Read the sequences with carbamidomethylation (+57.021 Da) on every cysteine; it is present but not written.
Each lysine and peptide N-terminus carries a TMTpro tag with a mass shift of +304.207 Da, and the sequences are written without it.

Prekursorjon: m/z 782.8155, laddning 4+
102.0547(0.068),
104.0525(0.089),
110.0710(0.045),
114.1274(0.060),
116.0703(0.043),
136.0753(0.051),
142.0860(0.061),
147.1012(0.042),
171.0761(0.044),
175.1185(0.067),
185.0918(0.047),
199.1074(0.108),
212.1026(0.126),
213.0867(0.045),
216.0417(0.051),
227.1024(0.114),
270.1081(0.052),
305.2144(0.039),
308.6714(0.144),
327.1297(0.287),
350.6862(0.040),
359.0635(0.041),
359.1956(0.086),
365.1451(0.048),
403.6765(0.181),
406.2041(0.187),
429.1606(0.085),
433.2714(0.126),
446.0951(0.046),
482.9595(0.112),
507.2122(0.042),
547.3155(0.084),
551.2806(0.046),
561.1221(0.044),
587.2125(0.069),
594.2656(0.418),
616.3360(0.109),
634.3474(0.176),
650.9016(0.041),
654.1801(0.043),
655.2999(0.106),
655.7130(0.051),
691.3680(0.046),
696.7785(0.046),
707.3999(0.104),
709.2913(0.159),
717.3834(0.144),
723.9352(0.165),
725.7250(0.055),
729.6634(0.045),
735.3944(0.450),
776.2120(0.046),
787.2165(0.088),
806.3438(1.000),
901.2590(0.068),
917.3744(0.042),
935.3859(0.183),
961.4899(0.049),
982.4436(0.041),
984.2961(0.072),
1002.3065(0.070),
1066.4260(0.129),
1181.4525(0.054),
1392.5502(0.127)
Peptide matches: {"QNSTPESDY[Phospho]DNTPNDMEPDGMGSSR": "75%", "QNSTPESDYDNT[Phospho]PNDMEPDGMGSSR": "15%", "QNSTPES[Phospho]DYDNTPNDMEPDGMGSSR": "5%"}
Positional isomers that this scan does not fully resolve.
Source protein: ARF GTPase-activating protein GIT2 (GIT2, Q14161)
Species: Homo sapiens
Precursor neutral mass: 3127.233 Da
Fragment assignments (first sequence):
175.1185,y1+
406.2041,y4+
594.2656,y6+
709.2913,y7+
806.3438,y8+
403.6765,y8++
935.3859,y9+
1066.4260,y10+
1181.4525,y11+
1392.5502,y13+
696.7785,y13++
433.2714,b1+
547.3155,b2+
634.3474,b3+
735.3944,b4+
961.4899,b6+
917.3744,y9-H2O+
616.3360,b3-H2O+
717.3834,b4-H2O+
707.3999,a4+
185.0918,internal-PD-CO
199.1074,internal-TP
212.1026,internal-PN
213.0867,internal-PD
227.1024,internal-PE
270.1081,internal-PDG
327.1297,internal-PND
359.0635,internal-DY[Phospho]
429.1606,internal-PESD
446.0951,internal-SDY[Phospho]
561.1221,internal-SDY[Phospho]D
587.2125,internal-PNDME
787.2165,internal-PESDY[Phospho]D
102.0547,imm. E
104.0525,imm. M
136.0753,imm. Y
216.0417,imm. Y(ph)
305.2144,cleaved tag

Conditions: Sample organism: Homo sapiens. The study asks how KRAS-mutant pancreatic cancer cells adapt to (K)RAS inhibitors, using temporal phosphotyrosine profiling after treatment of cell lines and patient-derived models. Treatment time points are multiplexed with TMT, so each run holds several conditions of one model. Conditions of this sample: material: pancreatic cancer cells. The protease here was trypsin. Acquired on Orbitrap Exploris 480 with HCD.